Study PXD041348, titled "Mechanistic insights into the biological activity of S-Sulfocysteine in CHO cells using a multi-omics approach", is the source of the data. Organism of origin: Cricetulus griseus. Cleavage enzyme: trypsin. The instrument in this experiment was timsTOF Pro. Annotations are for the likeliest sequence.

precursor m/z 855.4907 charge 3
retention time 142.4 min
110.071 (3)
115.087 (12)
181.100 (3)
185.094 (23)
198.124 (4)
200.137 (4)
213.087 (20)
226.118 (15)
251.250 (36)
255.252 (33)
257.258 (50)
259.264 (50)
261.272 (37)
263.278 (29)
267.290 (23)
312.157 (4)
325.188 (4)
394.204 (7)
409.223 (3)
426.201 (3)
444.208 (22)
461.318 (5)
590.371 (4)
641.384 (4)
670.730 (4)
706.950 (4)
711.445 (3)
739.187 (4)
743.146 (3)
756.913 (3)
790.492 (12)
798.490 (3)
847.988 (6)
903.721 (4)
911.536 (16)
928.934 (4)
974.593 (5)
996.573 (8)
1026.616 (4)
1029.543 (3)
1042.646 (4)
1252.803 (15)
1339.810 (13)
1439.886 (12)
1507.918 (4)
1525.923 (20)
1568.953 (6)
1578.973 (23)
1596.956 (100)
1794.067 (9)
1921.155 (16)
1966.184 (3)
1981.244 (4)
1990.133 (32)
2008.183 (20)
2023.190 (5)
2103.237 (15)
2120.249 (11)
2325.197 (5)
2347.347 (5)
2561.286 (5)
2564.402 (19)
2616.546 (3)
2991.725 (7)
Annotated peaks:
444.208 → y4
461.318 → b3++
1252.803 → b6
1339.810 → b7
1525.923 → b9
1596.956 → b10
911.536 → b12++
1921.155 → b13
2008.183 → b14
426.201 → y4-H2O
711.445 → b8-NH3++
1507.918 → b9-H2O
1578.973 → b10-H2O
1990.133 → b14-H2O
2103.237 → b15-H2O
1568.953 → a10
312.157 → internal PDV
325.188 → internal PQV
Best candidate: [TMTpro]-IK[TMTpro]APSFSVSAPQVSIPDVN (99%)
Modified residues: a TMTpro tag on the N-terminus and a TMTpro tag on K2 | Molecular formula: C104[13C]14H192N24[15N]4O34 | Calculated monoisotopic mass: 2563.4507 Da | Mass error: -0.2 ppm | Explained intensity: 38% | Cleavages seen: 9 of 18 | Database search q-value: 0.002 | Neutral mass: 2563.450 Da | Cleavage: one end was not made by the enzyme | Residues whose order the peaks leave open: I1-A3, P4-F6, V8-S9, P11-Q12, P16-N19